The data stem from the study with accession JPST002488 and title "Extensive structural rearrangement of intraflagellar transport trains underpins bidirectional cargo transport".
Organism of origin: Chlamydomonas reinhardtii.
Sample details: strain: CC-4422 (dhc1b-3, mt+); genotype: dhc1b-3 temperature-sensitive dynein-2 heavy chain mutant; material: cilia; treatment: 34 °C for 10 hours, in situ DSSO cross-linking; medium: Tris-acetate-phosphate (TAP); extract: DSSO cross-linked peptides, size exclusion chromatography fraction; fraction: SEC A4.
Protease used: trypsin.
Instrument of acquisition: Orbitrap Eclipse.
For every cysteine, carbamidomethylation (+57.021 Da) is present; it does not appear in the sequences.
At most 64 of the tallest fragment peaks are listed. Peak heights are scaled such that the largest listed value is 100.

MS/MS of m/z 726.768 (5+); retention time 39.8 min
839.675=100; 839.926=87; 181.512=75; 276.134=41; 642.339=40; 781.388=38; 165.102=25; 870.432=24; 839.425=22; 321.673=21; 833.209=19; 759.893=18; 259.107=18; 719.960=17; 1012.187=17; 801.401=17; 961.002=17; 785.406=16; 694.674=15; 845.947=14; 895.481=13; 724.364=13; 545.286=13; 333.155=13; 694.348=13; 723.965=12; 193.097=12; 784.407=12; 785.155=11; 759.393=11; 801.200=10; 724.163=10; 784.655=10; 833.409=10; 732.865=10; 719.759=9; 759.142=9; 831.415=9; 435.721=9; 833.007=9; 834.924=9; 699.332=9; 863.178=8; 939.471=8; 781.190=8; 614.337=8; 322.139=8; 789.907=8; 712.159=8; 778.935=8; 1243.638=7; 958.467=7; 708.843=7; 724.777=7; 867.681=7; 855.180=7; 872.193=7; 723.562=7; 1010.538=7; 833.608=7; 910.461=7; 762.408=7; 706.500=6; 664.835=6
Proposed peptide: FQGYTPSSHLYELSVMVIIHQNKSPMPPCLR, probability 90%
PTMs: only the fixed ones | Explained intensity: 24% | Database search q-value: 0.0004 | Protein match: PhoD-like phosphatase domain-containing protein (CHLRE_03g190900v5, A0A2K3DYB4) | Residues: 233-263 | Protein's organism: Chlamydomonas reinhardtii | Order not fixed by the main ion series: F1-Q2, Y4-S14, H20-S24, P25-M26, P28-R31
Fragment matches: 545.286 (y4), 642.339 (y5), 321.673 (y5 2+), 870.432 (y7), 435.721 (y7 2+), 732.865 (y12 2+), 845.947 (y14 2+), 895.481 (y15 2+), 961.002 (y16 2+), 1010.538 (y17 2+), 276.134 (b2), 333.155 (b3), 259.107 (b2-NH3), 322.139 (internal-GYT)